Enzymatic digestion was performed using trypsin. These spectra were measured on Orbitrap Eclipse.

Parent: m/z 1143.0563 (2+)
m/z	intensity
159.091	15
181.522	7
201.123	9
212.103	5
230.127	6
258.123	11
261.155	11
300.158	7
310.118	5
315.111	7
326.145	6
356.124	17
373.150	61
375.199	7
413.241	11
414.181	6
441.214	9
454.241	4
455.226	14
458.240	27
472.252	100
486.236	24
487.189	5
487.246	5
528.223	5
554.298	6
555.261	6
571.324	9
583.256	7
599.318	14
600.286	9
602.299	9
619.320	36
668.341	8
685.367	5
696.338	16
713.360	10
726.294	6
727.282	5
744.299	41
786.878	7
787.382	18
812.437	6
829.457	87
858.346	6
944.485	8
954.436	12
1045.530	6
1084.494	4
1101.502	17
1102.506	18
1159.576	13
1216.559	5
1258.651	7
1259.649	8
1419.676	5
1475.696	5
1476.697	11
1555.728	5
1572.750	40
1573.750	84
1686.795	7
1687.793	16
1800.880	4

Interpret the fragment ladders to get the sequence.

Since the precursor at m/z 1143.0563 has charge 2+, its neutral mass is 2284.098 Da.

y series, C-terminal residue first, counted from water plus a proton (19.018):
y2 261.155: +242.137 = a gap consistent with E + L/I, or K + N
y3 375.199: +114.044 = N
y4 472.252: +97.053 = P
y5 619.320: +147.068 = F
y7 829.457: +210.137 = a gap consistent with L/I + P
y8 944.485: +115.028 = D
y9 1045.530: +101.045 = T
y10 1159.576: +114.046 = N
y11 1258.651: +99.075 = V
y13 1475.696: +217.045 = a gap consistent with C(+57.02) + G
y14 1572.750: +97.054 = P
y15 1686.795: +114.045 = N
Step from the last y ion to MH+: 598.31 = a gap (residues unknown)

b series (read from the N-terminus; start 1.007, a proton):
b2 258.123: +257.116 = a gap consistent with A + W, or E + Q
b3 373.150: +115.027 = D
b4 486.236: +113.086 = L/I
b5 599.318: +113.082 = L/I
b6 713.360: +114.042 = N

Partial sequence: [gap 257.116]DLLNP[gap 217.045]VNTD[gap 210.137]FPN[gap 242.137]. Any L could be I.

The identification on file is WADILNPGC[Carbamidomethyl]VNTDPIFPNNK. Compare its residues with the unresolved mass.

257.116: WA, 257.116 by calculation
217.045: GC[Carbamidomethyl], 217.052 by calculation
210.137: PI, 210.137 by calculation
242.137: NK, 242.138 by calculation
The whole peptide comes to 2284.095 Da, against 2284.098 measured.

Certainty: 0.99
Assigned peaks:
261.155  y2
375.199  y3
472.252  y4
619.320  y5
829.457  y7
944.485  y8
1045.530  y9
1159.576  y10
1258.651  y11
1475.696  y13
1572.750  y14
786.878  y14++
1686.795  y15
258.123  b2
373.150  b3
486.236  b4
599.318  b5
713.360  b6
454.241  y4-H2O
455.226  y4-NH3
602.299  y5-NH3
812.437  y7-NH3
1555.728  y14-NH3
696.338  b6-NH3
230.127  a2
458.240  a4
571.324  a5
685.367  a6
212.103  internal NP
300.158  internal ADI
315.111  internal PGC[Carbamidomethyl]
326.145  internal PNN
413.241  internal ADIL
414.181  internal PGC[Carbamidomethyl]V
528.223  internal PGC[Carbamidomethyl]VN
159.091  W immonium
1259.649  y11 isotope